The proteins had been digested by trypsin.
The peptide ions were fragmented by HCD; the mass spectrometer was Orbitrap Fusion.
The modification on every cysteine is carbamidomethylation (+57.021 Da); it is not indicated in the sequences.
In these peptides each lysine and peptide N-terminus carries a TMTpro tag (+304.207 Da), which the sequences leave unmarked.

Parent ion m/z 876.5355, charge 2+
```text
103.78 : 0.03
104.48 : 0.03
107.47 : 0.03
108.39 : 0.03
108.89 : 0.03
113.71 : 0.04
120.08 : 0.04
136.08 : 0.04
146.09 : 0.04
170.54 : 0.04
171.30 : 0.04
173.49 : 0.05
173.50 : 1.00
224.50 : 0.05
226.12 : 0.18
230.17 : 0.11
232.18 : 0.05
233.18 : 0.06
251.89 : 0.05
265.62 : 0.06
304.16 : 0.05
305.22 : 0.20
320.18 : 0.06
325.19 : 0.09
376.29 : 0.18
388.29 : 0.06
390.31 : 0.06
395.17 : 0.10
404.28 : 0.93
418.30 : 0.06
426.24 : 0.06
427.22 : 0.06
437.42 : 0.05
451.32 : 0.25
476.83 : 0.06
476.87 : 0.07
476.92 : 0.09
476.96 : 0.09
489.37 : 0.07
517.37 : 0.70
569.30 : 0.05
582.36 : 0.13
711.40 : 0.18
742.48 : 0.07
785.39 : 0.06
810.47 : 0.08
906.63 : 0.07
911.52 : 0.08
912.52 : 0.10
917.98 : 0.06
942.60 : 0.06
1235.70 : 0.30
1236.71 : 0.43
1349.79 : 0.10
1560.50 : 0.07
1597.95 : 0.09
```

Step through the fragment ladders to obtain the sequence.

In neutral form, the 2+ precursor at m/z 876.5355 has a mass of 1751.056 Da.

y ladder (C-terminus first), start = water + proton (19.018):
y1 451.32: +432.30 = K(+304.21)
y2 582.36: +131.04 = M
y3 711.40: +129.04 = E
y4 810.47: +99.07 = V
y5 911.52: +101.05 = T
y? 1235.70: +324.18 = a gap, left open
How far from the last y ion to MH+? 516.36 = a gap (could be L/I + V, after taking off the terminal +304.21, in either order)

From a start of one proton (1.007), the b ions read from the N-terminal end:
b1 404.28: +403.27 = V with the terminal +304.21
b2 517.37: +113.09 = L/I
b4 742.48: +225.11 = a gap (could be P + Q, in either order)
b6 942.60: +200.12 = a gap (could be L/I + S, or T + V, in either order)

From b 742.48, y 911.52 and the neutral mass: 99.07 = V

That gives VL[gap 225.11]VTVEMK; these steps do not settle the rest. Any L could be I.

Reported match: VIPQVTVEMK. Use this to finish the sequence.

225.11: PQ, 225.111 by calculation
Its calculated mass is 1751.051 Da, and the precursor gives 1751.056.

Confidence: near certain
What each peak is:
451.32  y1
582.36  y2
711.40  y3
810.47  y4
911.52  y5
1235.70  y8
404.28  b1
517.37  b2
742.48  b4
942.60  b6
376.29  a1
489.37  a2
226.12  internal PQ
325.19  internal PQV
426.24  internal PQVT
305.22  intact tag
1236.71  y8 isotope